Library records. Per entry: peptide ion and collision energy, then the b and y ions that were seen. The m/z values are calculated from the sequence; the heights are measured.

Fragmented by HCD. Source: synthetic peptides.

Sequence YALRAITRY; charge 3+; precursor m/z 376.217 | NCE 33
182.081  3 "y1"
235.108  2 "b2"
390.230  5 "y6^2+"
439.230  9 "y3"
446.772  35 "y7^2+"
482.290  100 "y8^2+"
552.314  5 "y4"
623.351  12 "y5"

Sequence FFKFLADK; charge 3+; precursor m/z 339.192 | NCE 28
147.113  45 "y1"
167.092  1 "y3^2+"
262.140  58 "y2"
295.144  5 "b2"
333.177  87 "y3"
361.216  17 "y6^2+"
423.239  17 "b3"
434.750  19 "y7^2+"
446.261  31 "y4"
570.307  26 "b4"
593.329  100 "y5"
721.424  22 "y6"

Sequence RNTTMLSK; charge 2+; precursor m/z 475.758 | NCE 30
147.113  66 "y1"
234.145  82 "y2"
347.229  18 "y3"
402.705  3 "b7^2+"
473.247  17 "b4"
604.287  85 "b5"
717.371  100 "b6"
794.408  4 "y7"
804.403  58 "b7"